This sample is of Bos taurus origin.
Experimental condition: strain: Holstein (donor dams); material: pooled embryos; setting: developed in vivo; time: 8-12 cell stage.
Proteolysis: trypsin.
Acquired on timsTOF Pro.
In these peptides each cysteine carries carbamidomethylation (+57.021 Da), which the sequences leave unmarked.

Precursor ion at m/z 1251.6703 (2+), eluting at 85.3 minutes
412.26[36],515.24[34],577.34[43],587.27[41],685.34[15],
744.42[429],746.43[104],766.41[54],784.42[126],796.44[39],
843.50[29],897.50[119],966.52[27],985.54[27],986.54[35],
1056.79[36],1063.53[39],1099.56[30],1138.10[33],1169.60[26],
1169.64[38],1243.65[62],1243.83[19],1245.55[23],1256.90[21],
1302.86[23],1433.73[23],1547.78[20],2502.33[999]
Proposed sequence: VQETGGIVISNAYVDLVPASAISAK
Estimated probability: 0.90
Alternative assignments: none
Mods: none
Chemical formula: C111H184N28O37
Theoretical neutral mass: 2501.3377 Da
Error: -4.7 ppm
Share of listed intensity explained: 76%
Cleavages seen: 7 of 24
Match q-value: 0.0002
Observed mass: 2501.326 Da
Labelled peaks: 515.24 [b5+]; 577.34 [y12-NH3++]; 744.42 [y8+]; 766.41 [b8-H2O+]; 784.42 [b8+]; 843.50 [y9+]; 897.50 [b9+]; 966.52 [b10-H2O+]; 985.54 [y20-H2O++]; 1138.10 [y23++]; 1169.60 [b12+]; 2502.33 [prec+]